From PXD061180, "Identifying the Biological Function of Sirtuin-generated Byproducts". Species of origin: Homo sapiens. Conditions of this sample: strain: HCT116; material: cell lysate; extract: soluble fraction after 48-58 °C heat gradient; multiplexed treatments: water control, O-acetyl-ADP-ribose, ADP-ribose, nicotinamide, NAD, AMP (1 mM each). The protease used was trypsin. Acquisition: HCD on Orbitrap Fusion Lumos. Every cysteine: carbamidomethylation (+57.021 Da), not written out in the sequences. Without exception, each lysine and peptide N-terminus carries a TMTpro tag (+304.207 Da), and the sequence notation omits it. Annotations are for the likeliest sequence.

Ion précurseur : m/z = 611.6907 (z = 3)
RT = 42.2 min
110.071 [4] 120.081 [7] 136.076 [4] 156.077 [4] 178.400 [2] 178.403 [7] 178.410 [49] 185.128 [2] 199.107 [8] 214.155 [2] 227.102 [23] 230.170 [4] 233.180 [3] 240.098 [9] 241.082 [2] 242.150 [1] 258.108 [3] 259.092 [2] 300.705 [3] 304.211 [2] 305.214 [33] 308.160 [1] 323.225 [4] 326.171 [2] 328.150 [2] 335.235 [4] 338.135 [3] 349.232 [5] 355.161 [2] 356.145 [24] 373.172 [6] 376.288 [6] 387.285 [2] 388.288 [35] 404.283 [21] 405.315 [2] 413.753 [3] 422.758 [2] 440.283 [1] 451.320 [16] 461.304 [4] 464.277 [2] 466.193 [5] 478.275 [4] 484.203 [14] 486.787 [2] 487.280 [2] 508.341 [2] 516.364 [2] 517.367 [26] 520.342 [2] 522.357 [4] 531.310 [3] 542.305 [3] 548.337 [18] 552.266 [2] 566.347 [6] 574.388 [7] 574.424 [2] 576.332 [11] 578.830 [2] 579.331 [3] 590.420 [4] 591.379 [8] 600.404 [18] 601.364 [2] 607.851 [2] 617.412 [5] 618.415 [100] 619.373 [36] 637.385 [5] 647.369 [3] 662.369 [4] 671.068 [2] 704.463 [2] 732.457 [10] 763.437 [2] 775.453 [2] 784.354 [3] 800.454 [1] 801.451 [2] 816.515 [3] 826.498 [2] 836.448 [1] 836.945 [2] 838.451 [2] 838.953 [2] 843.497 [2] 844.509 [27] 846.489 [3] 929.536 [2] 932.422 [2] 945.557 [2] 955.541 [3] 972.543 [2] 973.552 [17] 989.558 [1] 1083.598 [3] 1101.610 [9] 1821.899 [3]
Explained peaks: -
Peptide call: not identified